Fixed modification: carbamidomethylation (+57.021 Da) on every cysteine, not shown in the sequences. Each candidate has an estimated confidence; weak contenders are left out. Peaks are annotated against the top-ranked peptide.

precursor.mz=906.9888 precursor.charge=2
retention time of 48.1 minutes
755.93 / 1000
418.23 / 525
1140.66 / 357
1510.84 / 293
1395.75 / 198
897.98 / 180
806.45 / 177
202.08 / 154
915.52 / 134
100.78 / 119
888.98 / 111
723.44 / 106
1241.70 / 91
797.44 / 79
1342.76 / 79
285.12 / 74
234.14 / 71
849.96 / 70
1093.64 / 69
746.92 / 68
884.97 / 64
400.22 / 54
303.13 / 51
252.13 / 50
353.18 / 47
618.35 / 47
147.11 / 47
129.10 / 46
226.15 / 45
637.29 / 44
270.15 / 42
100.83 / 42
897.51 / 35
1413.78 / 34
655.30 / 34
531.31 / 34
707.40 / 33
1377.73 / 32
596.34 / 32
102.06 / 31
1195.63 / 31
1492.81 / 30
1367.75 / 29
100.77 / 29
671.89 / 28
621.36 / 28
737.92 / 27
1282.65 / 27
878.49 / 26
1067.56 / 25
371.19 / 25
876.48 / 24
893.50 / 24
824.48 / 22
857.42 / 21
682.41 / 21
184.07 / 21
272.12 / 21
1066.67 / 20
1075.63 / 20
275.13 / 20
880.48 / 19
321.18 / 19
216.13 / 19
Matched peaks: 147.11 y1+ +K | 234.14 y2+ +S | 321.18 y3+ +S | 418.23 y4+ +P | 531.31 y5+ +L | 618.35 y6+ +S | 915.52 y9+ +PTV | 1140.66 y11+ +PK | 1241.70 y12+ +T | 621.36 y12++ | 1342.76 y13+ +T | 671.89 y13++ | 1413.78 y14+ +A | 707.40 y14++ | 1510.84 y15+ +P | 755.93 y15++ | 806.45 y16++ +T | 849.96 y17++ +S | 202.08 b2+ +NS | 303.13 b3+ +T | 1195.63 b12+ | 1282.65 b13+ +S | 1395.75 b14+ +L | 1492.81 b15+ +P | 129.10 y1-H2O+ | 216.13 y2-H2O+ | 400.22 y4-H2O+ | 897.51 y9-H2O+ | 746.92 y15-H2O++ | 797.44 y16-H2O++ | 184.07 b2-H2O+ | 285.12 b3-H2O+ | 655.30 b7-H2O+ | 1377.73 b14-H2O+ | 275.13 a3+ | 1367.75 a14+ | 897.98 prec-H2O++ | 226.15 internal-PK | 252.13 internal-TPA-H2O | 270.15 internal-TPA | 272.12 internal-PSS | 371.19 internal-TPAT | 596.34 internal-PATTPK
Interpretation: NSTPATTPKPTVSLPSSK
Probability: 99%
Also possible: none in contention
Modifications: none; Molecular formula: C78H133N21O28; Mass error: +0.1 ppm; Share of listed intensity explained: 83%; Cleavages seen: 14 of 17; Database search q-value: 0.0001; Measured neutral mass: 1811.963 Da

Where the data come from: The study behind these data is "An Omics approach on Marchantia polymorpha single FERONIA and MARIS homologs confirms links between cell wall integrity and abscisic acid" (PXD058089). The sample was sourced from Marchantia polymorpha. Recorded for this sample: run type: fraction series; material: thallus with rhizoids; pooled conditions: Tak-1, Tak-2, Mpfer-1, Mpmri-1; extract: strong cation exchange fractionation; fraction: SCX fraction 5. Protease used: trypsin. Tandem mass spectra were obtained on Q Exactive Plus by means of HCD fragmentation.